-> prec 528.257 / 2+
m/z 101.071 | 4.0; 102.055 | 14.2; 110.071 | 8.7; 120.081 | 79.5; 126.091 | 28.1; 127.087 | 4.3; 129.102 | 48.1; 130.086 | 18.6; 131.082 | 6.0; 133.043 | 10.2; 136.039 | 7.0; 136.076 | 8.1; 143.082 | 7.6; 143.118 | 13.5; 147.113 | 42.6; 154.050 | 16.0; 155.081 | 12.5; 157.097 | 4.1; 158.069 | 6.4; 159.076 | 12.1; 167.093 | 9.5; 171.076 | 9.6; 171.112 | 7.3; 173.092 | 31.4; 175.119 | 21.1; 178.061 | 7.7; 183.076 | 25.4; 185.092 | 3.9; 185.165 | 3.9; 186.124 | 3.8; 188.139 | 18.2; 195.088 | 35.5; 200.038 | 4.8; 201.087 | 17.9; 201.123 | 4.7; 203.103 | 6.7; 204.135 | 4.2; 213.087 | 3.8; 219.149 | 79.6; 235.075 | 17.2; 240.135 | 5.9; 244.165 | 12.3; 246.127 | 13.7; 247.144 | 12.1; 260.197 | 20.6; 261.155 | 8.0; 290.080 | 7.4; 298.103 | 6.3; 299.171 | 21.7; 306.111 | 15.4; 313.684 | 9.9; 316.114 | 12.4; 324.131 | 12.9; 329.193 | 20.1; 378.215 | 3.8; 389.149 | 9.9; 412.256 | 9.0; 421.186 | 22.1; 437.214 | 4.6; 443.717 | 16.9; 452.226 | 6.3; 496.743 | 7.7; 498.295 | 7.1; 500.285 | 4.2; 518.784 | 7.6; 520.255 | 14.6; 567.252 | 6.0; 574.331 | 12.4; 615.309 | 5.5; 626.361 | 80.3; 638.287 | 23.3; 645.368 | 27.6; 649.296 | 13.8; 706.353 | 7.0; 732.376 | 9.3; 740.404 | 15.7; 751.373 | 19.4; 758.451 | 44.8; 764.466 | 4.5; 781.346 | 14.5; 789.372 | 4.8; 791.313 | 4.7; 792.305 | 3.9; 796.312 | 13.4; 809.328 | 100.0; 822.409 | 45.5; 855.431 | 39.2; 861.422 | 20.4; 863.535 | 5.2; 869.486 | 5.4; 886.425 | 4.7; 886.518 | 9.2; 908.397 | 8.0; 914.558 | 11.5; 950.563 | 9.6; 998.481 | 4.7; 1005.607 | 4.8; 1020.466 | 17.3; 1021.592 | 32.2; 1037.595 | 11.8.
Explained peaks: y1 +K at 147.113; y2 +L at 260.197; y6 at 732.376; y7 +E at 861.422; y8 +H at 998.481; b2 +GH at 195.088; b3 +E at 324.131; b4 +L at 437.214; b7 +DED at 796.312; y1-H2O at 129.102; y1-NH3 at 130.086; a2 at 167.093; immonium E at 102.055; immonium H at 110.071
Plausible peptides:
1) GHELDEDLK 70%
Measured neutral mass: 1054.499 Da

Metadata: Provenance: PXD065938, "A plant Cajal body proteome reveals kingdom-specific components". In terms of species, the sample is from Nicotiana benthamiana. The sample: material: leaf nuclear fractions and isolated Cajal bodies; extract: fluorescence-activated sorted nuclei and particles, crosslink reversed; method: label-free, Orbitrap Exploris 480, top20 HCD; pooled peak list. Peptides were produced with trypsin as the protease. Processing: isotope clusters collapsed and converted to charge 1; other peaks left as measured.